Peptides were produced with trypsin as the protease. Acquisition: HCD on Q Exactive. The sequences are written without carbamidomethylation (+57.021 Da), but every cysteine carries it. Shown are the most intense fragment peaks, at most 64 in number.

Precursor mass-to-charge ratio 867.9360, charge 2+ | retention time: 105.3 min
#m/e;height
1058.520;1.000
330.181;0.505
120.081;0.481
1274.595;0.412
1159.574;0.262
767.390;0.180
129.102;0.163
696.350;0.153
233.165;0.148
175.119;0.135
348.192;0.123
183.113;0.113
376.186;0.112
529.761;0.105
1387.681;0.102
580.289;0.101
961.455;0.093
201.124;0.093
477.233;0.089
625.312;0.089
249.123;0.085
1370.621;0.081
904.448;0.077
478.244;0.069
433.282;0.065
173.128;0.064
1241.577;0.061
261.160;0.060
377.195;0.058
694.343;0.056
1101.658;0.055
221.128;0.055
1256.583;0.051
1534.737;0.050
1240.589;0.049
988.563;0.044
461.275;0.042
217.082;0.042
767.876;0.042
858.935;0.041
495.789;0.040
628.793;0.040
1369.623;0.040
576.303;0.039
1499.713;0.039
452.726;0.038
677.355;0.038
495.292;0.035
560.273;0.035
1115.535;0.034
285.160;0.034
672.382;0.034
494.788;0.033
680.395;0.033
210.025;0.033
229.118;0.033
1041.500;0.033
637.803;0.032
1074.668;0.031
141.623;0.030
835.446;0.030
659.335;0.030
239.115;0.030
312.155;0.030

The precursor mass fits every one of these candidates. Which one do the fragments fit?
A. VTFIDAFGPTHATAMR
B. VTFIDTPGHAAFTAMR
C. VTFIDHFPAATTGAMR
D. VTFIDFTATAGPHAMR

B, namely VTFIDTPGHAAFTAMR. Matches among the b and y ions: 15 for A, 23 for B, 14 for C and 14 for D.

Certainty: 0.99
Fragment matches:
| m/z | ion |
|---|---|
| 120.08 | immonium F |
| 173.13 | a_2 |
| 175.12 | y_1 |
| 183.11 | b_2-H2O |
| 201.12 | b_2 |
| 217.08 | internal DT |
| 221.13 | internal TF-CO |
| 229.12 | internal ID |
| 233.17 | internal FI-CO |
| 249.12 | internal TF |
| 261.16 | internal FI |
| 330.18 | b_3-H2O |
| 348.19 | b_3 |
| 376.19 | internal FID |
| 377.20 | y_3 |
| 433.28 | a_4 |
| 452.73 | y_8^2 |
| 461.28 | b_4 |
| 477.23 | internal TFID |
| 478.24 | y_4 |
| 529.76 | y_10^2 |
| 576.30 | b_5 |
| 580.29 | y_11^2 |
| 625.31 | y_5 |
| 628.79 | y_12-H2O^2 |
| 637.80 | y_12^2 |
| 659.34 | b_6-H2O |
| 677.36 | b_6 |
| 694.34 | y_13^2 |
| 696.35 | y_6 |
| 767.39 | y_7 |
| 767.88 | y_14^2 |
| 858.94 | p-H2O^2 |
| 904.45 | y_8 |
| 1041.50 | y_10-NH3 |
| 1058.52 | y_10 |
| 1159.57 | y_11 |
| 1256.58 | y_12-H2O |
| 1274.60 | y_12 |
| 1387.68 | y_13 |
| 1534.74 | y_14 |